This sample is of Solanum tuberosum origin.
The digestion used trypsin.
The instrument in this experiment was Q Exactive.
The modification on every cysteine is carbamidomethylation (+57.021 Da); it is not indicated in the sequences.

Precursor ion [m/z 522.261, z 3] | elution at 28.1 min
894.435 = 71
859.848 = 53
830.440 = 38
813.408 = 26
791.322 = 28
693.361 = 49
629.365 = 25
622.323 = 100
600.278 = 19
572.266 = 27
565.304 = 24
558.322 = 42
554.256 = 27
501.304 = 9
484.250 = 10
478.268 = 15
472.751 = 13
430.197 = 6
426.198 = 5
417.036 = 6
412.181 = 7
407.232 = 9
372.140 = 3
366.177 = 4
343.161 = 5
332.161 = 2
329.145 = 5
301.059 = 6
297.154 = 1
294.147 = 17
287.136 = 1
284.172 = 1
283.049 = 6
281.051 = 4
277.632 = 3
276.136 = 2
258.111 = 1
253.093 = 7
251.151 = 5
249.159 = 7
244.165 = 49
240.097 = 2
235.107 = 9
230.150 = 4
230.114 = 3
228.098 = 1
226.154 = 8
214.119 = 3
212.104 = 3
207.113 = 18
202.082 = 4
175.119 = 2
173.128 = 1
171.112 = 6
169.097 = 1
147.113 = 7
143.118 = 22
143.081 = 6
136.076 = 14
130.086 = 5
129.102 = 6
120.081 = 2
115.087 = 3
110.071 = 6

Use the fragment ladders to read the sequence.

Precursor record: m/z 522.261 | charge 3+ | neutral mass 1563.761 Da.

In the y series, reading runs from the C-terminus and begins at water plus a proton (19.018):
y1 147.113: +128.095 = K
y2 294.147: +147.034 = M(+15.99)
y3 407.232: +113.085 = L/I
y4 478.268: +71.036 = A
y5 565.304: +87.036 = S
y6 622.323: +57.019 = G
y7 693.361: +71.038 = A
y9 894.435: +201.074 = a gap (could be N + S, in either order)
How far from the last y ion to MH+? 670.33 = an unassigned stretch

The b-ion series, read from the N-terminus, with a start of 1.007 (one proton):
b2 143.081: +142.074 = perhaps A + A
b3 214.119: +71.038 = A
b4 343.161: +129.042 = E
b6 572.266: +229.105 = a gap (could be Q + T, in either order)

Joining the ladders at b 572.266 and y 894.435: 99.07 = V

So far the sequence reads [142.074 Da]AE[229.105 Da]V[201.074 Da]AGSALM(+15.99)K, with masses in place of the unread parts. L is written for L/I.

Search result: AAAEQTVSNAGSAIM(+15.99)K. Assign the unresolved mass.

142.074: AA, 142.074 by calculation
229.105: QT, 229.106 by calculation
201.074: SN, 201.075 by calculation
Its calculated mass is 1563.756 Da, and the precursor gives 1563.761.

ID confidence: 0.99
Fragment matches:
y6: 622.323
y9: 894.435
y7: 693.361
y6-CH4SO: 558.322
y9-CH4SO: 830.440
b6: 572.266
b6-H2O: 554.256
y7-CH4SO: 629.365
y5: 565.304
y2: 294.147
y4: 478.268
y5-CH4SO: 501.304
y3: 407.232
y1: 147.113
y1-H2O: 129.102
b2: 143.081
y1-NH3: 130.086
b4: 343.161
int. AEQ: 329.145
y2-CH4SO: 230.150
int. SN: 202.082
b3: 214.119
a2: 115.087
int. QT-H2O: 212.104
int. QT: 230.114
int. AIM(+15.99): 332.161
int. EQ-H2O: 240.097
y2-H2O: 276.136
int. AGSA: 287.136
int. EQ: 258.111